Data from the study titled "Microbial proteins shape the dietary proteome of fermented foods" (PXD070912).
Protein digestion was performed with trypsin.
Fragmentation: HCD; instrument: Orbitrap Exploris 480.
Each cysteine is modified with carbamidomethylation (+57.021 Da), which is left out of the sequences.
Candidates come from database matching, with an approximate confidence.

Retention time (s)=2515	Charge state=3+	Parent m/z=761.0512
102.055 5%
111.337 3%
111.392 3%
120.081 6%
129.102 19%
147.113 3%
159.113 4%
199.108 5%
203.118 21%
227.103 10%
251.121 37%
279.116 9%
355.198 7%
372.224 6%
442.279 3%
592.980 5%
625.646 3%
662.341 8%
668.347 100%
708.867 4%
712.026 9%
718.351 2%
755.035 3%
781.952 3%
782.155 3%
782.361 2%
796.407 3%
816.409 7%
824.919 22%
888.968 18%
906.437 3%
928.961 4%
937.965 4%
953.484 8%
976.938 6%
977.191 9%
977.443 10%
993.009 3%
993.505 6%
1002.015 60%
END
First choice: FMPEKGSAEYEELRKNPQK (confidence 0.99)
Molecular formula: C100H157N27O32S
Theoretical neutral mass: 2280.1209 Da
Bonds covered: 10 of 18
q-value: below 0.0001
Observed mass: 2280.132 Da
Residues the ladder does not order: S7-E9, Y10-E12, L13-N16, P17-Q18
Peaks accounted for:
y1	147.113
y3	372.224
y7 2+	442.279
y13 2+	796.407
y14 2+	824.919
y15 2+	888.968
y16 2+	953.484
y17 2+	1002.015
y17 3+	668.347
y18 3+	712.026
b2	279.116
b9	977.443
y1-H2O	129.102
y3-NH3	355.198
y11-NH3 2+	708.867
y14-NH3 2+	816.409
y17-H2O 2+	993.009
y17-NH3 2+	993.505
a2	251.121
int(PE-CO)	199.108
int(PE)	227.103
imm(E)	102.055
imm(F)	120.081